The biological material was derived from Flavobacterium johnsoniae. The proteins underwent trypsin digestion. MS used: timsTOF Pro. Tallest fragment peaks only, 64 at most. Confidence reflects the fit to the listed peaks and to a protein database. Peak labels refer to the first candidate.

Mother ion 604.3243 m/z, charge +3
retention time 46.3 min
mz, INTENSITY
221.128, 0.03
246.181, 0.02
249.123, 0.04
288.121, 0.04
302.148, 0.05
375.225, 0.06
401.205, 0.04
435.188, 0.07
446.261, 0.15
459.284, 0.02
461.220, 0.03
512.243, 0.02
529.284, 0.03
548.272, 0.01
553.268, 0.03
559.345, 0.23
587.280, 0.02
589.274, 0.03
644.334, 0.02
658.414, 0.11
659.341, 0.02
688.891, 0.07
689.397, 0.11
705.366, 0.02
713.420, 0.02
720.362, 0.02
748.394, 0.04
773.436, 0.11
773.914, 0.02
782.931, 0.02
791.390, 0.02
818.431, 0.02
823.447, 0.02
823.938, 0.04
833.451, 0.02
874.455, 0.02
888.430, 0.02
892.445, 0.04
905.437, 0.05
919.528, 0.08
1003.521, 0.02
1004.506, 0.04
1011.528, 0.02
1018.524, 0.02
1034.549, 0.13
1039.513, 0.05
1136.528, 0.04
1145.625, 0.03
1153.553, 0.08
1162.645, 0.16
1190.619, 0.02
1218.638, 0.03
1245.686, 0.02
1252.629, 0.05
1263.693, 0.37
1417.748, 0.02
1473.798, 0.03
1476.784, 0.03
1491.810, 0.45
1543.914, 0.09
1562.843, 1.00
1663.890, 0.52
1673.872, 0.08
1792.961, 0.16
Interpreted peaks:
1562.843 → y14
1663.890 → y15
1491.810 → y13
1263.693 → y11
559.345 → y5
1162.645 → y10
446.261 → y4
1034.549 → y9
689.397 → y12^2+ 13C
658.414 → y6
1153.553 → b10
919.528 → y8
435.188 → b4
688.891 → y12^2+
375.225 → y3
1039.513 → b9
302.148 → b3-H2O
1252.629 → b11
892.445 → b8
401.205 → int(TADI)
288.121 → int(TAD)
249.123 → b2
1136.528 → b10-NH3
1473.798 → y13-H2O
221.128 → a2
1145.625 → y10-NH3
246.181 → y2
1245.686 → y11-H2O
823.447 → y15-H2O^2+
548.272 → b5
Possible peptides:
1) FTADITKDFNVIAEVK, 99%
Theoretical neutral mass: 1809.9513 Da; Cleavages seen: 14 of 15; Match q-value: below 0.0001; From protein: SusC-like TonB-dependent receptor (Fjoh_4814, A5FAF5); Stretches of unproven order: V15-K16